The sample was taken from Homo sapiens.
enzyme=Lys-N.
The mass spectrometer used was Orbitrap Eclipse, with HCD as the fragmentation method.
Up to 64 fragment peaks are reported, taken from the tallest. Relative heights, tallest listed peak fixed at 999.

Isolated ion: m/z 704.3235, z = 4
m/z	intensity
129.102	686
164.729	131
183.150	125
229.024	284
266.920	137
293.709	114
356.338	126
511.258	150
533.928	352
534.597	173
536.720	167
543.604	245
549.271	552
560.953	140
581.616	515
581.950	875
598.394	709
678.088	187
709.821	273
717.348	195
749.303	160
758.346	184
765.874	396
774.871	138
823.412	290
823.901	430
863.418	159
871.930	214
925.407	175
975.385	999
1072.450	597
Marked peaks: {"975.39": "y8", "581.95": "b14^3+i", "1072.45": "y9", "549.27": "b13^3", "581.62": "b14^3", "765.87": "b12-18^2", "823.41": "b13^2", "871.93": "b14^2", "717.35": "b11^2", "536.72": "y9^2", "749.30": "y6", "863.42": "b14-17^2", "774.87": "b12^2"}
Best match: KVIQWC[Carbamidomethyl]THHKDDPPPPEDDENKE (prob. 90%)
Elemental formula: C121H180N34O42S | Monoisotopic mass: 2813.2715 Da | Mass error: -2.3 ppm | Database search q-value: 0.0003 | Source protein: S-phase kinase-associated protein 1 (SKP1, P63208) | Protein positions: 57-79 | Organism: Homo sapiens | Observed mass: 2813.265 Da